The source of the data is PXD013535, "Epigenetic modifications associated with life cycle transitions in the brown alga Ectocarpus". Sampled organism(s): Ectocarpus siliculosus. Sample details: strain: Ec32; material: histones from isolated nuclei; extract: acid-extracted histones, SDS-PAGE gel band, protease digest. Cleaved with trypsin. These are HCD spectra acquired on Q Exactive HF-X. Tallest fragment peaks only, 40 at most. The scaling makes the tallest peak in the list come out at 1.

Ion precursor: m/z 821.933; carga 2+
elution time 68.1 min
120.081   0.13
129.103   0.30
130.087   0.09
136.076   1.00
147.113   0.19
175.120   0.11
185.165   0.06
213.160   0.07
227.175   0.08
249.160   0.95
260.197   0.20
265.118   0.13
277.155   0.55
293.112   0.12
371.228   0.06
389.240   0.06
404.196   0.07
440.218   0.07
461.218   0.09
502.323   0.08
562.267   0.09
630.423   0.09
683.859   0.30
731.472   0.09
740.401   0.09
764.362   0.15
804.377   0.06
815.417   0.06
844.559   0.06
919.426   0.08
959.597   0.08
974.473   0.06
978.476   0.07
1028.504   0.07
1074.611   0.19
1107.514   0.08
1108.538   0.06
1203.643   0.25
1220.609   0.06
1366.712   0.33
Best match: YLYEDDLTKLELK (99%)
Modifications: none
Elemental formula: C76H119N15O25
Calculated monoisotopic mass: 1641.8502 Da
Bonds covered: 11 of 12
Protein: Light harvesting complex protein (LHCP28, D7FPU7)
Location: 169-181
Measured neutral mass: 1641.851 Da
Residues the ladder does not order: none
Matched peaks:
  147.11 y1
  260.20 y2
  389.24 y3
  502.32 y4
  630.42 y5
  731.47 y6
  844.56 y7
  1074.61 y9
  1203.64 y10
  1366.71 y11
  683.86 y11 2+
  740.40 y12 2+
  277.16 b2
  440.22 b3
  129.10 y1-H2O
  130.09 y1-NH3
  371.23 y3-H2O
  562.27 b9-H2O 2+
  249.16 a2
  265.12 int. YE-CO
  293.11 int. YE
  136.08 immonium Y